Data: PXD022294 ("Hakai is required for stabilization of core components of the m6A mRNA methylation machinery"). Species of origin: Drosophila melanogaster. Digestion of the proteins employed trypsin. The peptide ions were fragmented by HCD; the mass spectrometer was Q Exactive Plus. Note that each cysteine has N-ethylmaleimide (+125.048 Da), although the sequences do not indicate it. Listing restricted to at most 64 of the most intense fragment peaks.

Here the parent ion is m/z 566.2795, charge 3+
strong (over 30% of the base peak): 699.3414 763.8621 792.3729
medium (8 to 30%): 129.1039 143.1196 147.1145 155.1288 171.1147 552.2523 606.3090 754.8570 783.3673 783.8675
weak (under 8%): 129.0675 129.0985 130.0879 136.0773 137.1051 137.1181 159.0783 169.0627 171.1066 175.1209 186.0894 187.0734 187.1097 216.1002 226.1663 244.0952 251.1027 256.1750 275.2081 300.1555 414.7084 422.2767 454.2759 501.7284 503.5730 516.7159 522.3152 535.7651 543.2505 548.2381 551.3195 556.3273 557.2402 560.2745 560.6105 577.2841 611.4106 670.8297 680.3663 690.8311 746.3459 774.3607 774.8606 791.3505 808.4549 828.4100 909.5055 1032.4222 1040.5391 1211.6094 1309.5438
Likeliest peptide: LGEGEGNMTKEEFKK (99%)
Modified residues: none; Calculated mass: 1695.8138 Da; Bonds covered: 13 of 14
Fragment matches:
| m/z | ion |
|---|---|
| 129.1039 | y1-H2O |
| 130.0879 | y1-NH3 |
| 143.1196 | a2 |
| 147.1145 | y1 |
| 159.0783 | int(GE-CO) |
| 169.0627 | int(GE-H2O) |
| 171.1147 | b2 |
| 187.0734 | int(GE) |
| 244.0952 | int(GEG) |
| 275.2081 | y2 |
| 300.1555 | b3 |
| 422.2767 | y3 |
| 551.3195 | y4 |
| 560.2745 | precursor-H2O³⁺ |
| 560.6105 | precursor-H2O³⁺ iso1 |
| 606.3090 | y10²⁺ |
| 670.8297 | y11²⁺ |
| 680.3663 | y5 |
| 690.8311 | y12-NH3²⁺ |
| 699.3414 | y12²⁺ |
| 754.8570 | y13-H2O²⁺ |
| 763.8621 | y13²⁺ |
| 783.3673 | y14-H2O²⁺ |
| 783.8675 | y14-NH3²⁺ |
| 792.3729 | y14²⁺ |
| 808.4549 | y6 |
| 909.5055 | y7 |
| 1040.5391 | y8 |
| 1211.6094 | y10 |